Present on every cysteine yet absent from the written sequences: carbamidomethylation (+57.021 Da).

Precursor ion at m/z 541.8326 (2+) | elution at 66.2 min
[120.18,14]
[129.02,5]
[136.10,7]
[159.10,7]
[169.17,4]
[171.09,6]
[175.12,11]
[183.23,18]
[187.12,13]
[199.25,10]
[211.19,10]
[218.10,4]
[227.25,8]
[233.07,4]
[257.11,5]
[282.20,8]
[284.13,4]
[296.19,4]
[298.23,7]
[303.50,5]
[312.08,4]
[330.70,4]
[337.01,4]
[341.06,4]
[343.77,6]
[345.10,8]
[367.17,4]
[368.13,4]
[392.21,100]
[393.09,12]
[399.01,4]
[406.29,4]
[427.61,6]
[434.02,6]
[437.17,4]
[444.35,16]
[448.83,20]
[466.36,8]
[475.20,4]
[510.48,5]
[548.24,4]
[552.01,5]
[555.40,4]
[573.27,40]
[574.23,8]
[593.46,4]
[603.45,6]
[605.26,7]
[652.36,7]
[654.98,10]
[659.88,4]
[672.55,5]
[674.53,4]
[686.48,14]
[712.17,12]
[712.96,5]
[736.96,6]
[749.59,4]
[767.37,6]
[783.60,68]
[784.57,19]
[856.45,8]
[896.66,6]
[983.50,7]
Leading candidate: VSLPIEVAVR, firm, 99%
Theoretical neutral mass: 1081.6495 Da | Precursor mass error: +1.0 ppm | Bond coverage: 8 of 9 | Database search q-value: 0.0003 | Neutral mass: 1081.651 Da
Matched peaks:
[120.18,14] = n/a
[129.02,5] = n/a
[136.10,7] = n/a
[159.10,7] = a2+
[169.17,4] = b2-H2O+
[171.09,6] = n/a
[175.12,11] = y1+
[183.23,18] = n/a
[187.12,13] = b2+
[199.25,10] = n/a
[211.19,10] = n/a
[218.10,4] = n/a
[227.25,8] = n/a
[233.07,4] = n/a
[257.11,5] = y2-NH3+
[282.20,8] = b3-H2O+
[284.13,4] = n/a
[296.19,4] = n/a
[298.23,7] = n/a
[303.50,5] = n/a
[312.08,4] = n/a
[330.70,4] = n/a
[337.01,4] = n/a
[341.06,4] = n/a
[343.77,6] = n/a
[345.10,8] = y3+
[367.17,4] = n/a
[368.13,4] = n/a
[392.21,100] = y7++
[393.09,12] = n/a
[399.01,4] = n/a
[406.29,4] = n/a
[427.61,6] = n/a
[434.02,6] = n/a
[437.17,4] = n/a
[444.35,16] = y4+
[448.83,20] = y8++
[466.36,8] = n/a
[475.20,4] = n/a
[510.48,5] = b5+
[548.24,4] = n/a
[552.01,5] = n/a
[555.40,4] = y5-H2O+
[573.27,40] = y5+
[574.23,8] = y5+ M+1
[593.46,4] = n/a
[603.45,6] = n/a
[605.26,7] = n/a
[652.36,7] = n/a
[654.98,10] = n/a
[659.88,4] = n/a
[672.55,5] = n/a
[674.53,4] = n/a
[686.48,14] = y6+
[712.17,12] = n/a
[712.96,5] = n/a
[736.96,6] = n/a
[749.59,4] = n/a
[767.37,6] = n/a
[783.60,68] = y7+
[784.57,19] = y7+ M+1
[856.45,8] = n/a
[896.66,6] = y8+
[983.50,7] = y9+

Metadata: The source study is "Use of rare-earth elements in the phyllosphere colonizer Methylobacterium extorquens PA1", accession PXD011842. organism=Methylorubrum extorquens PA1. The sample: strain: PA1; material: bacterial cells. The proteins were cleaved with trypsin. The mass spectrometer used was Orbitrap Fusion, with HCD as the fragmentation method. MS2 resolution: low (0.5 m/z tolerance).